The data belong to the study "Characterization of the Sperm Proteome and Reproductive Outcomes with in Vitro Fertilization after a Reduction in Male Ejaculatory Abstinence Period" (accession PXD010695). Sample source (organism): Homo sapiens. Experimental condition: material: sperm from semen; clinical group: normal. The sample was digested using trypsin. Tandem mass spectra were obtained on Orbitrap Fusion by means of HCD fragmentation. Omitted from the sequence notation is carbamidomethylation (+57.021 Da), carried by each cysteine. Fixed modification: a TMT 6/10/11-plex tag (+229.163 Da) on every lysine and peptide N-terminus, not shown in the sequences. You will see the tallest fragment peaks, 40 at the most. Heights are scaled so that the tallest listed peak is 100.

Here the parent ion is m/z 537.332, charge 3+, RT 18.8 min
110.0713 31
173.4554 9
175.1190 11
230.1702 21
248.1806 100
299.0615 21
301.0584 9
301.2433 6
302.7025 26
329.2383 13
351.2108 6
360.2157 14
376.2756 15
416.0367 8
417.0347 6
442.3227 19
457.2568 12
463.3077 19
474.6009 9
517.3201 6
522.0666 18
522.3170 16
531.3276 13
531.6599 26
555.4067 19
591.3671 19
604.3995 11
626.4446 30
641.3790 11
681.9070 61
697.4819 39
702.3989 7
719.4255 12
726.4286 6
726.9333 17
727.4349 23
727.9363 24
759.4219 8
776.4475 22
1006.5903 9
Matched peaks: 175.1190 [y1], 776.4475 [y4], 457.2568 [y5^2], 697.4819 [b4], 759.4219 [y4-17], 531.3276 [prec-18^3], 531.6599 [prec-17^3], 110.0713 [imm H], 230.1702 [whole tag]
Peptide candidates: {"IQLIHDEKR": "90%"}
Mods: only the fixed ones
Chemical formula: C66[13C]8H126N18[15N]2O19
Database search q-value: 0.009
Protein match: Protein AHNAK2 (AHNAK2, Q8IVF2)
Protein positions: 648-656
Species: Homo sapiens